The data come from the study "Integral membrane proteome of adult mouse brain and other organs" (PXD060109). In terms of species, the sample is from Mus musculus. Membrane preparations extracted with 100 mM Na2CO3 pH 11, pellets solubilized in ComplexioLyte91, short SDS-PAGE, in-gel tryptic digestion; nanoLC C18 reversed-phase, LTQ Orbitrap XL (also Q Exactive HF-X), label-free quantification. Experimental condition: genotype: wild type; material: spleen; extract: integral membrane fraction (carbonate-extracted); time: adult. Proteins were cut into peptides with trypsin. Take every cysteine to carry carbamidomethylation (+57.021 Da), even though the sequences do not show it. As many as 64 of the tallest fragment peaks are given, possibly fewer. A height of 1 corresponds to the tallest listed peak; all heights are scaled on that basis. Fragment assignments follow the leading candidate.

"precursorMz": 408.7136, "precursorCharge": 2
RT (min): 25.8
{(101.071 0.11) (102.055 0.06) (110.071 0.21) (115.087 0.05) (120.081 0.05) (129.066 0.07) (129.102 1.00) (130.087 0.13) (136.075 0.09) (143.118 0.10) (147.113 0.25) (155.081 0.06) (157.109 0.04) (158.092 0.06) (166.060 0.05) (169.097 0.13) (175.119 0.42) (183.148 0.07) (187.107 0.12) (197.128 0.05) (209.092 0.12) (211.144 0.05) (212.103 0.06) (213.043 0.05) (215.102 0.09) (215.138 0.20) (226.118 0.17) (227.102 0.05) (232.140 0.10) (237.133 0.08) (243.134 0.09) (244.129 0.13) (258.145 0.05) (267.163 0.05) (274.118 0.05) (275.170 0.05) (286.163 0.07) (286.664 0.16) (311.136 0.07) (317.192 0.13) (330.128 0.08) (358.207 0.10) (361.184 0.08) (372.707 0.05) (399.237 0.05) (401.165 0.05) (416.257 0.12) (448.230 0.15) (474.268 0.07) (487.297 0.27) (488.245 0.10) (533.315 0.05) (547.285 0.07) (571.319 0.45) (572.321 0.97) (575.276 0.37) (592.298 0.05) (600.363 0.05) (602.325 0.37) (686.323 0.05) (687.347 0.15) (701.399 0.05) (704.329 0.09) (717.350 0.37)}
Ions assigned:
* 175.119 = y1 +R
* 317.192 = y3 +AA
* 416.257 = y4 +V
* 487.297 = y5 +A
* 602.325 = y6 +D
* 717.350 = y7 +D
* 215.102 = b2 +VD
* 330.128 = b3 +D
* 401.165 = b4 +A
* 157.109 = y1-H2O
* 158.092 = y1-NH3
* 399.237 = y4-NH3
* 187.107 = a2
Best hit: VDDAVAAR - secure, 99%
Modifications: none; Molecular formula: C33H57N11O13; Theoretical neutral mass: 815.4137 Da; Error: -1.3 ppm; Matched intensity: 24%; Cleavages seen: 6 of 7; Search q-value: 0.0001; Protein match: Transmembrane protein 141 (Tmem141, A2AJB2); Position in protein: 9-16; Observed mass: 815.413 Da; Residues the ladder does not order: none